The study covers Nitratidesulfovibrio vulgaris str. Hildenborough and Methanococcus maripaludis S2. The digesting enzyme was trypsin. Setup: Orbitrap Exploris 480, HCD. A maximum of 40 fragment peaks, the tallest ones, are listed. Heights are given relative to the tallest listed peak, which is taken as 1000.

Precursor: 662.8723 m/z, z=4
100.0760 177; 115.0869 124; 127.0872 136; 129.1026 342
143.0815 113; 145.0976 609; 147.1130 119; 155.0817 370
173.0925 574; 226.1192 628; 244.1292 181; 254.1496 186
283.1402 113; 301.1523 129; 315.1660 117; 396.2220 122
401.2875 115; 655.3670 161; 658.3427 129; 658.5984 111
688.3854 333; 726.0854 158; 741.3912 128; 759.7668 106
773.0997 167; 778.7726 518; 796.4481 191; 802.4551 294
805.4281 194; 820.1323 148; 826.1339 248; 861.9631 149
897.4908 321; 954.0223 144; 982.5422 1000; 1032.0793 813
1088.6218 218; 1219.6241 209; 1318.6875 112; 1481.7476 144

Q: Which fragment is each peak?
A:
mz,ion
147.1130,y(1) +K
1219.6241,y(11)
1318.6875,y(12) +V
1481.7476,y(13) +Y
741.3912,y(13)++
805.4281,y(14)++ +K
861.9631,y(15)++ +L
897.4908,y(16)++ +A
954.0223,y(17)++ +I
982.5422,y(18)++ +G
655.3670,y(18)+++
1032.0793,y(19)++ +V
688.3854,y(19)+++
1088.6218,y(20)++ +I
726.0854,y(20)+++
759.7668,y(21)+++ +T
778.7726,y(22)+++ +G
802.4551,y(23)+++ +A
826.1339,y(24)+++ +A
173.0925,b(2) +AT
244.1292,b(3) +A
315.1660,b(4) +A
796.4481,b(24)+++
129.1026,y(1)-H2O
155.0817,b(2)-H2O
226.1192,b(3)-H2O
145.0976,a(2)
115.0869,internal AA-CO
143.0815,internal AA
301.1523,internal TAAG

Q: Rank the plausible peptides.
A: ATAAGTIVGIALKYVGDDVDKISKDK
Certainty: 99%

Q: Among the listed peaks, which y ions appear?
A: y1, y11, y12, y13, y14, y15, y16, y17, y18, y19, y20, y21, y22, y23 and y24.

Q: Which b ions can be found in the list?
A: b2, b3, b4 and b24.